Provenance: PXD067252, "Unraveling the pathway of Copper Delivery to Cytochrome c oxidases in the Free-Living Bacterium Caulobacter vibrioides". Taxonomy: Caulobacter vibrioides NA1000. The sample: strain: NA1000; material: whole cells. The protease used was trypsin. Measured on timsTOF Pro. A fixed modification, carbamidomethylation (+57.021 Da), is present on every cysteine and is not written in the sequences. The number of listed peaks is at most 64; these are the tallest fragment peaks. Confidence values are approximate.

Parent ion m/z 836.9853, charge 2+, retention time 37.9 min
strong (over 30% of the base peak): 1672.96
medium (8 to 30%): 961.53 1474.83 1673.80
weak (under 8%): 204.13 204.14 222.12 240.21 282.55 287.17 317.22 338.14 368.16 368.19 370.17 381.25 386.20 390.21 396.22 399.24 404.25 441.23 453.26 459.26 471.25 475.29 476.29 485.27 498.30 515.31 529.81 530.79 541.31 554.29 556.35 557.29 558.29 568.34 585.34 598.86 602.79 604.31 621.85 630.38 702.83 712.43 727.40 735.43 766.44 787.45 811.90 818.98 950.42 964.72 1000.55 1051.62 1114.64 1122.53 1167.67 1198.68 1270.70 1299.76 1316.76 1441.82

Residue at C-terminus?
Lysine, written K.

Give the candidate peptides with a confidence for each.
VVSAGGLKPEFLASIGK [secure]

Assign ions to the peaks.
  204.14 y2
  317.22 y3
  396.22 b5-H2O
  404.25 y4
  471.25 b6
  475.29 y5
  558.29 internal-PEFLA
  621.85 y12-NH3 2+
  630.38 y12 2+
  712.43 b8
  735.43 y7
  787.45 y16 2+
  961.53 y9
  1198.68 b12
  1316.76 y13
  1474.83 y15
  1672.96 prec

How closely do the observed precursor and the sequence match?
The theoretical m/z is 836.9853, which gives an error of +0.1 ppm.

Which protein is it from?
MerR-family transcriptional regulator (CCNA_02822, A0A0H3CAT0), residues 98 to 114.

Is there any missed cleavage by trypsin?
None were missed.

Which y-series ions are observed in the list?
y2, y3, y4, y5, y7, y9, y12, y13, y15 and y16.